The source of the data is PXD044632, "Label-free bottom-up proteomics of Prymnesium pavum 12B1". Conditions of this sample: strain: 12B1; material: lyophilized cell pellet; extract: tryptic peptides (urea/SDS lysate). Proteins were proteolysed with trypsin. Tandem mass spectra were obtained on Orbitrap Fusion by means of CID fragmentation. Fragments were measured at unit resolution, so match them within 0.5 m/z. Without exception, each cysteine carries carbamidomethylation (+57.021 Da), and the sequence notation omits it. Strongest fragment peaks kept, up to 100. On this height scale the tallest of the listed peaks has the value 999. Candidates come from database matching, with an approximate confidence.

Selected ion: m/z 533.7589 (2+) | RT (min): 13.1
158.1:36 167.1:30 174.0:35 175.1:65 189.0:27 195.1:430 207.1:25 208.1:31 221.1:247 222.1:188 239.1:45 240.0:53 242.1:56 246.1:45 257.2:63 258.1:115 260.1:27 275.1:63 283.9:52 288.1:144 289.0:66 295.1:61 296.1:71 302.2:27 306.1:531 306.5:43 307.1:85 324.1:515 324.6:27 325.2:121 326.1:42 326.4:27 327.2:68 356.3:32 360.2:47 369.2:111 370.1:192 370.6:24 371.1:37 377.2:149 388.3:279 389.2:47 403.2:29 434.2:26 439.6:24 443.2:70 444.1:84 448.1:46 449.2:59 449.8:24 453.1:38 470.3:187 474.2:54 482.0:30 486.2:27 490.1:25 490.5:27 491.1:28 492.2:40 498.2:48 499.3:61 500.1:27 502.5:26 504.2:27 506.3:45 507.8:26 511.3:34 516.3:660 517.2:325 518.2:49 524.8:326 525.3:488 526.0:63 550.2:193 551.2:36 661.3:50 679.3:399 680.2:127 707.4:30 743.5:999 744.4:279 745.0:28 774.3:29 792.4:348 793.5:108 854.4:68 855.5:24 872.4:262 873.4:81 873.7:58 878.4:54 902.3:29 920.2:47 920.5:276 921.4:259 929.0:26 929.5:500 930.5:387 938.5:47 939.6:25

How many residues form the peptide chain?
The peptide has 9 residues.

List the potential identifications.
HGEPEELQK
Confidence in the match: 99%
Not ruled out: none

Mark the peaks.
- y6, 743.5
- b3-H2O, 306.1
- b3, 324.1
- y8, 929.5
- b2, 195.1
- b6, 679.3
- b7, 792.4
- precursor-H2O++, 524.8
- y3, 388.3
- y6 M+1, 744.4
- b8, 920.5
- y7, 872.4
- b5, 550.2
- b6 M+1, 680.2
- y2-NH3, 258.1
- b7 M+1, 793.5
- y7 M+1, 873.4
- a3, 296.1
- y7-H2O, 854.4
- y2-H2O, 257.2
- y2, 275.1
- y4-H2O, 499.3
- b6-H2O, 661.3
- y3 M+1, 389.2
- b5 M+1, 551.2
- a2, 167.1
- b4-H2O, 403.2

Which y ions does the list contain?
y2, y3, y6, y7 and y8.